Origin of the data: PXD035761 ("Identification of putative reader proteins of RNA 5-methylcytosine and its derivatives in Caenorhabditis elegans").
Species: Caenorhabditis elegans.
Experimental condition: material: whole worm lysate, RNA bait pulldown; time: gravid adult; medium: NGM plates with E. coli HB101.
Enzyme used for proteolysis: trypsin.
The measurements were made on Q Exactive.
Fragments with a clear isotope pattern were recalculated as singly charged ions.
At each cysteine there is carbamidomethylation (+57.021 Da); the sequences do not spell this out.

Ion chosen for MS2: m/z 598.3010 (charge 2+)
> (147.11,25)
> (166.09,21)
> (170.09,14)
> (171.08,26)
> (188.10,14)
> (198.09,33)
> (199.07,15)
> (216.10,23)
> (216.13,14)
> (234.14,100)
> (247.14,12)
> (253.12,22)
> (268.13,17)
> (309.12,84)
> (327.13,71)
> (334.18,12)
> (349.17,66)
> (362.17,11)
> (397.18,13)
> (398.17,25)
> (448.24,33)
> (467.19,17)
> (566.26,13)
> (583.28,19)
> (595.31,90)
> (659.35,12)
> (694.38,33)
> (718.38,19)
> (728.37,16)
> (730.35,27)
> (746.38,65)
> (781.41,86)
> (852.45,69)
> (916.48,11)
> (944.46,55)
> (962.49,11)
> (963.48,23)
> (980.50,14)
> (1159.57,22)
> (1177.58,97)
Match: QSQASVFVDSK - 0.99
Modified residues: none
Precursor error: -0.5 ppm
Protein's organism: Caenorhabditis elegans
Order not fixed by the main ion series: Q1-S2
Identified fragments: 147.11 (y1), 188.10 (a2), 198.09 (b2-H2O), 199.07 (b2-NH3), 216.10 (b2), 216.13 (y2-H2O), 234.14 (y2), 247.14 (int(VF)), 327.13 (b3-NH3), 334.18 (int(SVF)), 349.17 (y3), 362.17 (int(FVD)), 397.18 (b4-H2O), 398.17 (b4-NH3), 448.24 (y4), 583.28 (b6-H2O), 595.31 (y5), 694.38 (y6), 730.35 (b7-H2O), 781.41 (y7), 852.45 (y8), 962.49 (y9-H2O), 963.48 (y9-NH3), 980.50 (y9)